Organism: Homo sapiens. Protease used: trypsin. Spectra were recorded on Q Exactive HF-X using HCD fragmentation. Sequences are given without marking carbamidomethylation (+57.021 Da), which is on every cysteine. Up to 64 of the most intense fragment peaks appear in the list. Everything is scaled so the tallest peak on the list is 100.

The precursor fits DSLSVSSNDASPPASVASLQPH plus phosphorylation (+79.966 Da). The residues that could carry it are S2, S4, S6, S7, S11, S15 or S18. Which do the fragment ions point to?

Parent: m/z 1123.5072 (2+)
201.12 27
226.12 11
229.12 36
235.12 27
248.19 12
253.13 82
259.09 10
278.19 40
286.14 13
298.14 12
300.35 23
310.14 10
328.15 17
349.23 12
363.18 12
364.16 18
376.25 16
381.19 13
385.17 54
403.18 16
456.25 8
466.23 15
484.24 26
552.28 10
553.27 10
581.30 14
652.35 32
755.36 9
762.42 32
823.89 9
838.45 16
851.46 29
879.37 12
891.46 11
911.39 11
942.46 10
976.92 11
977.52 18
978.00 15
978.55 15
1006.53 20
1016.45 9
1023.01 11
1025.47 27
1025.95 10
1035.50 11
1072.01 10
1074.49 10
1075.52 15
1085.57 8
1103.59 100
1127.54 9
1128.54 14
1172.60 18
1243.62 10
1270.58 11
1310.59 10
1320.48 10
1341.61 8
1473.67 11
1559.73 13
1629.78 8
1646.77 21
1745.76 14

When tested against y12 at 1270.58 and y13 at 1341.61, the placement at S11 holds and the placement at S7 does not. The signal assigned to y8 at 838.45, y10 at 1006.53 and y11 at 1103.59 is compatible with S11 and not with S15. Looking at y12 at 1270.58 and y13 at 1341.61, the match is with S11, not with S6. The modification sits at S11, so the peptide is DSLSVSSNDAS[Phospho]PPASVASLQPH.

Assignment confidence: 0.98
Fragment matches:
ion	m/z
y2	253.13
y3	381.19
y5	581.30
y6	652.35
y8	838.45
y10	1006.53
y11	1103.59
y12	1270.58
y13	1341.61
b4	403.18
y2-H2O	235.12
y3-H2O	363.18
y3-NH3	364.16
y9-H2O	891.46
y11-H2O	1085.57
y12-H3PO4	1172.60
y13-H3PO4	1243.62
y16-H3PO4	1559.73
y17-H3PO4	1646.77
y17-H3PO4²⁺	823.89
b3-H2O	298.14
b4-H2O	385.17
b5-H2O	484.24
b13-NH3	1320.48
b14-H3PO4	1310.59
precursor-H3PO4²⁺	1074.49
internal-SL	201.12
internal-QP	226.12